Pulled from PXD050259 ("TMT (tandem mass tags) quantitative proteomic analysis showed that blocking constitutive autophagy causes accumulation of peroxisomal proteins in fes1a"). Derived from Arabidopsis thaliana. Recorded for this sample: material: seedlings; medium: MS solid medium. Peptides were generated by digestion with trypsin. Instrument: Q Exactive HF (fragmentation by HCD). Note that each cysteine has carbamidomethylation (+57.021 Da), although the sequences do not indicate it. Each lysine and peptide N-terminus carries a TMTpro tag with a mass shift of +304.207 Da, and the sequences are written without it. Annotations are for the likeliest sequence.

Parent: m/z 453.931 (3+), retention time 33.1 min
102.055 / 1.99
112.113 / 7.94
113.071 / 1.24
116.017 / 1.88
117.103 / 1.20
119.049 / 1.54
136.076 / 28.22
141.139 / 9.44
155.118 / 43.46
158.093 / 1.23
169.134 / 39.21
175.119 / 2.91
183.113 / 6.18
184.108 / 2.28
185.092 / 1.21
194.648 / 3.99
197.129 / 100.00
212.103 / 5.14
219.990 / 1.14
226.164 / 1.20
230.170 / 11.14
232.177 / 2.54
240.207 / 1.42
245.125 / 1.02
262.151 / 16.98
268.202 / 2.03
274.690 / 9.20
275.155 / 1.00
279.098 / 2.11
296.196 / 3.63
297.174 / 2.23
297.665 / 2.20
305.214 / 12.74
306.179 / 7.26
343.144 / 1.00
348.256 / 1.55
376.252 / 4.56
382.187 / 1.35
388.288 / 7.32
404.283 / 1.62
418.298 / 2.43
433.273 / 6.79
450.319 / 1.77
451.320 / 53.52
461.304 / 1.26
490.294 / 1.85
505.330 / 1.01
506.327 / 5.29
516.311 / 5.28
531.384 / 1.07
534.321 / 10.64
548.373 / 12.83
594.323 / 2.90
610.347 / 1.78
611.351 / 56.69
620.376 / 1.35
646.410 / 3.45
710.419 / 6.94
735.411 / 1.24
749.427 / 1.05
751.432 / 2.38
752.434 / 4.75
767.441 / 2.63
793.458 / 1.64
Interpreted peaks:
451.320,y1
226.164,y1++
548.373,y2
274.690,y2++
376.252,b1
433.273,b2
534.321,b3
516.311,b3-H2O
348.256,a1
506.327,a3
136.076,immonium Y
305.214,whole tag
Leading candidate: AGTYDPK
Conf.: high
Modifications: only the fixed ones | Elemental formula: C49[13C]14H100N10[15N]4O18 | Calculated monoisotopic mass: 1358.7691 Da | Matched intensity: 28% | Backbone bonds with an ion: 5 of 6 | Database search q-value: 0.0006